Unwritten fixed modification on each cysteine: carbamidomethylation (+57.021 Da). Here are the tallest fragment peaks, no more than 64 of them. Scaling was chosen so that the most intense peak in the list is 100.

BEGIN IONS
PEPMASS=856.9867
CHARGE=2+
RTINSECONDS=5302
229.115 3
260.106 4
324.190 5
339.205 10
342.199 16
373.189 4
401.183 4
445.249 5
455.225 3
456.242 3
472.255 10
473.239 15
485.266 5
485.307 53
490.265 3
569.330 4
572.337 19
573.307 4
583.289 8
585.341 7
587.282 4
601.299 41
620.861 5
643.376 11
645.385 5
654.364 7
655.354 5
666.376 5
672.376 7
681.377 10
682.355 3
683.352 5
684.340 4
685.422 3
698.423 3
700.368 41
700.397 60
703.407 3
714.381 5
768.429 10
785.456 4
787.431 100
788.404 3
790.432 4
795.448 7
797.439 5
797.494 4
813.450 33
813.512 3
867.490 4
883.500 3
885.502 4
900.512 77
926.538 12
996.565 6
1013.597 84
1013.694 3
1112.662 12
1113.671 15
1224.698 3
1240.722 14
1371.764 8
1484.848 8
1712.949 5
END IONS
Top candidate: EVLMQVILSGASPLQK [0.50]; else EVLMQVLLSGASPLQK [0.50]
Fragment matches under the best match: 485.307 y4, 572.337 y5, 643.376 y6, 700.397 y7, 787.431 y8, 900.512 y9, 1013.597 y10, 1112.662 y11, 1240.722 y12, 620.861 y12^2, 1371.764 y13, 1484.848 y14, 229.115 b2, 342.199 b3, 473.239 b4, 601.299 b5, 700.368 b6, 813.450 b7, 926.538 b8, 996.565 y10-NH3, 324.190 b3-H2O, 583.289 b5-H2O, 682.355 b6-H2O, 795.448 b7-H2O, 445.249 a4, 573.307 a5, 672.376 a6, 785.456 a7, 1712.949 parent, 260.106 internal MQ, 339.205 internal PLQ, 373.189 internal LMQ, 472.255 internal VLMQ, 1113.671 y11 isotope

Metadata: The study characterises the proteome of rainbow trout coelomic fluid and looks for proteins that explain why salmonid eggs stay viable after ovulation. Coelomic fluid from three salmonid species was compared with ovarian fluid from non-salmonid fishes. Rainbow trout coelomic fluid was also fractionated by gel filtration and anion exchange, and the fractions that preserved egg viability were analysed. Protease: trypsin. Acquired on timsTOF Pro.